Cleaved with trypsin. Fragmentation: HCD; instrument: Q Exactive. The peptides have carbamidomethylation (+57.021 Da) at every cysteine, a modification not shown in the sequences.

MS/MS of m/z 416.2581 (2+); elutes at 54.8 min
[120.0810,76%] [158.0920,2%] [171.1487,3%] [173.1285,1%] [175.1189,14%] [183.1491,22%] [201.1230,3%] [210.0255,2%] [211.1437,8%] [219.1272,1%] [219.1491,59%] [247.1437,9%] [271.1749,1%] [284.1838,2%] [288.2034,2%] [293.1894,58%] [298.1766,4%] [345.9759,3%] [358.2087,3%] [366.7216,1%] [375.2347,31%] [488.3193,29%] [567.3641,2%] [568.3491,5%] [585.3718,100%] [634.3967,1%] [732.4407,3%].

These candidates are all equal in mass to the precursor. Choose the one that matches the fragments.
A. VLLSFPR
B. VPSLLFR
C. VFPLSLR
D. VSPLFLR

C
Matched b and y fragment ions: 3 for A, 3 for B, 9 for C and 4 for D.

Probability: 0.99
Assignments:
ion	m/z
y1	175.1189
y2	288.2034
y3	375.2347
y4	488.3193
y5	585.3718
y5++	293.1894
y6	732.4407
y6++	366.7216
b2	247.1437
y1-NH3	158.0920
y2-NH3	271.1749
y3-NH3	358.2087
y5-H2O	567.3641
y5-NH3	568.3491
y5-H2O++	284.1838
a2	219.1491
internal LS-CO	173.1285
internal PL-CO	183.1491
internal LS	201.1230
internal PL	211.1437
internal PLS	298.1766
immonium F	120.0810